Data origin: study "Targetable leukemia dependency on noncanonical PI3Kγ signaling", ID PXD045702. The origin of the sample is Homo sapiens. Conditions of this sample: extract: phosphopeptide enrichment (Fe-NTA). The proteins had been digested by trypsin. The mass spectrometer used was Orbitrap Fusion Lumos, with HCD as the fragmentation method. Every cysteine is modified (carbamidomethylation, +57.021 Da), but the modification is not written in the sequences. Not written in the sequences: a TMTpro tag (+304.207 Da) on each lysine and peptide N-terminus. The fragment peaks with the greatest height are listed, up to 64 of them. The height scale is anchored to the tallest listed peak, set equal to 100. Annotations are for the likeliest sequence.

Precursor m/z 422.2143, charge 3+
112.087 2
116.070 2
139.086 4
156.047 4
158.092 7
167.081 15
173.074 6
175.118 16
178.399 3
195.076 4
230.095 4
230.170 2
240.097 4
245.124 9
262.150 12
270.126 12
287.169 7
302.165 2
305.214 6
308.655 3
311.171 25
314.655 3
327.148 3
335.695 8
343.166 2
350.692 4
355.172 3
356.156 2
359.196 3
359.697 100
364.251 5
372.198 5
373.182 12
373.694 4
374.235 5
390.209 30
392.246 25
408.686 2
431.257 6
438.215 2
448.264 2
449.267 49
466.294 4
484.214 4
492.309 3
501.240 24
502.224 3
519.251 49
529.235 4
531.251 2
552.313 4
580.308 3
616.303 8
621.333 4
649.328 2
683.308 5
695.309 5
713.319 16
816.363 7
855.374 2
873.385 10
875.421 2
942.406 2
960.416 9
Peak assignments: 112.087: R-17 immonium; 139.086: int. S(-h2o)P-28; 158.092: y1-17; 167.081: int. S(-h2o)P; 175.118: y1; 245.124: y2-17; 262.150: y2; 305.214: cleaved tag; 308.655: y5(2+); 343.166: y6(2+); 364.251: a1; 372.198: y3-18; 373.182: y3-17; 390.209: y3; 392.246: b1; 408.686: y7(2+); 431.257: b2-18; 449.267: b2; 501.240: y4-18; 502.224: y4-17; 519.251: y4; 552.313: a3; 580.308: b3; 616.303: y5; 621.333: a4; 649.328: b4; 816.363: y7; 855.374: y8-18; 873.385: y8; 875.421: b6
Match: SGMS(-h2o)PEQSR
Posterior probability: 0.90
Formula: C45[13C]7H86N14[15N]2O18S
Matched intensity: 55%
Bond coverage: 8 of 8
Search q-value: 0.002
Protein's organism: Homo sapiens
Stretches of unproven order: none